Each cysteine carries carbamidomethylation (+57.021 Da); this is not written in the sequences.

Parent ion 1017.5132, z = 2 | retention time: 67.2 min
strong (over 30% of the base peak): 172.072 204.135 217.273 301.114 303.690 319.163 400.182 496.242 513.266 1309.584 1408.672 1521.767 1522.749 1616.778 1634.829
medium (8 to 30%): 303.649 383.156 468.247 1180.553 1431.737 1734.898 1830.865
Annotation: y2 +GK 204.135; y3 +D 319.163; y10 1180.553; y11 +E 1309.584; y12 +V 1408.672; y13 +L 1521.767; y14 +L 1634.829; b2 +NG 172.072; b3 +E 301.114; b4 +V 400.182; b5 +L 513.266; b14 1616.778; b16 +VD 1830.865; b4-NH3 383.156; b5-NH3 496.242
Matches: {"NGEVLLVENTRFEDVDGK": 0.99}
Modified residues: none
Chemical formula: C87H140N24O32
Cleavages seen: 10 of 17
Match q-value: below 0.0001
Species: Streptococcus mutans
Residues the ladder does not order: N1-G2, N9-D14, G17-K18

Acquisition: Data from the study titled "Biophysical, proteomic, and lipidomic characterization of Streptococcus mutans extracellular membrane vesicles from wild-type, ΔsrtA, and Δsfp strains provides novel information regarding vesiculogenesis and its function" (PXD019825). The specimen is from Streptococcus mutans serotype C. The sample: material: cytoplasmic membrane; medium: Terleckyj defined medium; genotype: wild type. The proteins were cleaved with trypsin. Recorded on Q Exactive HF.